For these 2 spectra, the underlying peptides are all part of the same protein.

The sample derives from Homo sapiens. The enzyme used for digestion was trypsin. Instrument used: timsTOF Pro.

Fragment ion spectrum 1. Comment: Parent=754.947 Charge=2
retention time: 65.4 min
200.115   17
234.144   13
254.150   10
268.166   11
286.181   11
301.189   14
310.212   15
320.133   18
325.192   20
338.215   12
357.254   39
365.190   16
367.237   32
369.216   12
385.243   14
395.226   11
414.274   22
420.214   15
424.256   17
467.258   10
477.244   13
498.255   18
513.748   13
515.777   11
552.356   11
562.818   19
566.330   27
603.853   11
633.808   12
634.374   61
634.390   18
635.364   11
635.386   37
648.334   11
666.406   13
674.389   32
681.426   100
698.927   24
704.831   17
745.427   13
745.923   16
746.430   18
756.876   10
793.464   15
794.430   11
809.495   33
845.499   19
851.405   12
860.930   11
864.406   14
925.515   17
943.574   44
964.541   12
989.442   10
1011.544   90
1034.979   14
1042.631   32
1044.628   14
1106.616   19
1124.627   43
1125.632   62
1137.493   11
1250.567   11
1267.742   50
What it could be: {"LATVLSDQPGLLGPK": 0.99}
Fragment ions:
b3-H2O	268.166
b3	286.181
y3	301.189
b4-H2O	367.237
b4	385.243
y4	414.274
y11 2+	562.818
y7	681.426
prec-H2O 2+	745.923
prec-NH3 2+	746.430
y8	809.495
b9	925.515
y10	1011.544
y11-H2O	1106.616
y11	1124.627

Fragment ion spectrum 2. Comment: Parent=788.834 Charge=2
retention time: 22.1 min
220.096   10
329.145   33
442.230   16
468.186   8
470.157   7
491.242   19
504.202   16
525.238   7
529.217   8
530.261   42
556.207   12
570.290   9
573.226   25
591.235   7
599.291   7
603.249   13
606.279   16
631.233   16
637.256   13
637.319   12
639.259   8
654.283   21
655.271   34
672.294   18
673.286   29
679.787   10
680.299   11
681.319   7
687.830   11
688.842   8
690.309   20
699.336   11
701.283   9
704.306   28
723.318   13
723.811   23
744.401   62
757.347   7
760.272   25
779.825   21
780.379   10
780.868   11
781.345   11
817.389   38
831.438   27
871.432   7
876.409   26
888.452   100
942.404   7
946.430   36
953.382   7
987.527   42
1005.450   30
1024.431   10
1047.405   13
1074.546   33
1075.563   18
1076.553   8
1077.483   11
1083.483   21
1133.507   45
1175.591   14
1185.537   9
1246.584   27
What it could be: {"MSC[Propionamide]THELC[Propionamide]PEER": 0.99}
Fragment ions:
y4	530.261
b5	631.233
b10 2+	637.256
y10 2+	679.787
y5	704.306
y11 2+	723.318
b6	760.272
prec-H2O 2+	779.825
y6	817.389
y7	946.430
b8	1047.405
y8	1083.483

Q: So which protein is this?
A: Nck-associated protein 1 (NCKAP1, Q9Y2A7).

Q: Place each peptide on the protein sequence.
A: LATVLSDQPGLLGPK (353-367), MSCTHELCPEER (577-588).

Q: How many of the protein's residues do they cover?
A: 2% coverage, from 27 of 1128 residues.